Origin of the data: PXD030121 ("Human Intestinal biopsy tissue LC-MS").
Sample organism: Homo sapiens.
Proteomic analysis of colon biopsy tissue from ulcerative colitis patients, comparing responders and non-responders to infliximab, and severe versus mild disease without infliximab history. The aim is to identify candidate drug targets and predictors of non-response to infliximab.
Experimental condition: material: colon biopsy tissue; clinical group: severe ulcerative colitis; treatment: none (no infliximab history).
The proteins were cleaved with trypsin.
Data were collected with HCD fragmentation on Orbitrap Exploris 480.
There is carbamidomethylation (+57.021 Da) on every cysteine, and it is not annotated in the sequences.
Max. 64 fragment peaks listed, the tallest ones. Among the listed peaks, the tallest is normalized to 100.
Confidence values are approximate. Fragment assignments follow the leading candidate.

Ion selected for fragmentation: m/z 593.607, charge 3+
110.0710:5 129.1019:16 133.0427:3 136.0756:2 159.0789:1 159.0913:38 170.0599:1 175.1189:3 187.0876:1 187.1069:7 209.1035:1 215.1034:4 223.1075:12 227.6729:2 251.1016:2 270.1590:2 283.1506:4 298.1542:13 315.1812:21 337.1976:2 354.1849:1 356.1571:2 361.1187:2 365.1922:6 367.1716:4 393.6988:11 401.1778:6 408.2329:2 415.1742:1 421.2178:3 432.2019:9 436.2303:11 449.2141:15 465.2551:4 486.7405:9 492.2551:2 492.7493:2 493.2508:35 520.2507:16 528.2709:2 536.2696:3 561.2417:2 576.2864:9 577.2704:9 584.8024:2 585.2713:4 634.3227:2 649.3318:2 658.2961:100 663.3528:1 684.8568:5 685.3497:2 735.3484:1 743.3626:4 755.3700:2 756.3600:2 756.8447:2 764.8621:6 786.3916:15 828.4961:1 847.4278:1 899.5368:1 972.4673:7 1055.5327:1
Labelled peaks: {"175.12": "y1 +R", "634.32": "y5", "847.43": "y7 +NV", "492.75": "y8^2+ +H", "1055.53": "y9 +A", "528.27": "y9^2+", "584.80": "y10^2+ +I", "649.33": "y11^2+ +E", "684.86": "y12^2+ +A", "764.86": "y13^2+ +C", "251.10": "b2 +SY", "756.36": "y13-17^2+", "223.11": "a2", "110.07": "H immonium", "133.04": "C(cam) immonium", "136.08": "Y immonium"}
Best match: SYCAEIAHNVSSK[+43.0058]NR (35%)
Observed mass: 1777.799 Da